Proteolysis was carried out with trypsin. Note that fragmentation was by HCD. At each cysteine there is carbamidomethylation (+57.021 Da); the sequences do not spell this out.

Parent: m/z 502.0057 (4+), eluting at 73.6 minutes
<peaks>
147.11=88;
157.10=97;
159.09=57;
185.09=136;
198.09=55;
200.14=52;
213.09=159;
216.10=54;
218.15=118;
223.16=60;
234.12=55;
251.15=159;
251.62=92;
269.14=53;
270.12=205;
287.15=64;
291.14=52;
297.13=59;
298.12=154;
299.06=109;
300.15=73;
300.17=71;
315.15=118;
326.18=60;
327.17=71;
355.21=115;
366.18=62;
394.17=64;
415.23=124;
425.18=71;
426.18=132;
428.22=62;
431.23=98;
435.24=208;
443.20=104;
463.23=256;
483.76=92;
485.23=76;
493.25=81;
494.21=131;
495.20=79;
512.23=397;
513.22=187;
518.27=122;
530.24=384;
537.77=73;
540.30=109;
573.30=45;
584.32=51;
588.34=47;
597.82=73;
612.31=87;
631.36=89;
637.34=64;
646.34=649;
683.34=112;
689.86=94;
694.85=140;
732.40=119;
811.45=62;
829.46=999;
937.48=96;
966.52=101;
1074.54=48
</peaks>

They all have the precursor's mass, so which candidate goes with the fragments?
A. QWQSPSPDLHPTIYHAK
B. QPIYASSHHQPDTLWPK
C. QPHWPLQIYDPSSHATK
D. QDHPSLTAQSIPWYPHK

A (QWQSPSPDLHPTIYHAK).

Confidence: 0.99
Peaks accounted for:
829.46  y7
646.34  y11 2+
512.23  b4-H2O
530.24  b4
463.23  internal-PDLH
213.09  internal-PD
251.15  internal-LH
298.12  b2-NH3
185.09  internal-SP
426.18  b3-NH3
415.23  y7 2+
518.27  y4
732.40  y6
315.15  b2
218.15  y2
355.21  y3
540.30  y9 2+
443.20  b3
966.52  y8
431.23  y11 3+
157.10  internal-SP-CO
689.86  y12 2+
483.76  y8 2+
631.36  y5
147.11  y1
612.31  internal-PTIYH
597.82  y10 2+
637.34  y11-H2O 2+
287.15  a2
811.45  y7-H2O
366.18  internal-DLH
223.16  internal-LH-CO
297.13  b2-H2O
159.09  W immonium
198.09  internal-QS-H2O
216.10  internal-QS
200.14  y2-H2O